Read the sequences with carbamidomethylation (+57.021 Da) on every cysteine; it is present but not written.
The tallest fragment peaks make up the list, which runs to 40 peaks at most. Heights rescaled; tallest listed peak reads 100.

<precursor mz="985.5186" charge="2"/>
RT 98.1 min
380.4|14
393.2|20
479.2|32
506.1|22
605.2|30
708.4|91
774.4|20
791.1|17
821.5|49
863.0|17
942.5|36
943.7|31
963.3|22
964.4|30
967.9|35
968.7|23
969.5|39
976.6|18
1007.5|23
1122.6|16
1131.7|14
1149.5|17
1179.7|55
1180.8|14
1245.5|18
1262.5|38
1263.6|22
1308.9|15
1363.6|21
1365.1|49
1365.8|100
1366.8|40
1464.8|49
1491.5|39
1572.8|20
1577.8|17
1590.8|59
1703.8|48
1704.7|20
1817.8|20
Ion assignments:
- 380.4: y3
- 479.2: y4
- 708.4: y6
- 821.5: y7
- 1007.5: y9
- 1122.6: y10
- 1179.7: y11
- 1365.8: y13
- 1464.8: y14
- 1577.8: y15
- 863.0: y16²⁺
- 393.2: b3
- 506.1: b4
- 605.2: b5
- 791.1: b7
- 963.3: b9
- 1149.5: b11
- 1262.5: b12
- 1363.6: b13
- 1491.5: b14
- 1590.8: b15
- 1703.8: b16
- 1817.8: b17
- 774.4: b7-NH3
- 1245.5: b12-NH3
- 1572.8: b15-H2O
- 976.6: parent-H2O²⁺
- 1180.8: y11 13C
- 1263.6: b12 13C
- 1366.8: y13 13C
- 1704.7: b16 13C
Rank 1: NMFLVGEGDSVITQVLNK(+6), 99%
Molecular formula: C80[13C]6H142N22O28S; Precursor error: -3.0 ppm; Explained intensity: 78%; Taxon: Mus musculus; Observed mass: 1969.023 Da

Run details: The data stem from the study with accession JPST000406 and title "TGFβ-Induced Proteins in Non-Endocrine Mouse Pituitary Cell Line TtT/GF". The material is from Mus musculus. Recorded for this sample: strain: TtT/GF; material: cultured cells; silac mix: vehicle (light) and TGFβ (heavy); fraction: fraction 4. The proteins underwent trypsin digestion. The spectra were recorded on LTQ Orbitrap. MS2 resolution: low (0.5 m/z tolerance).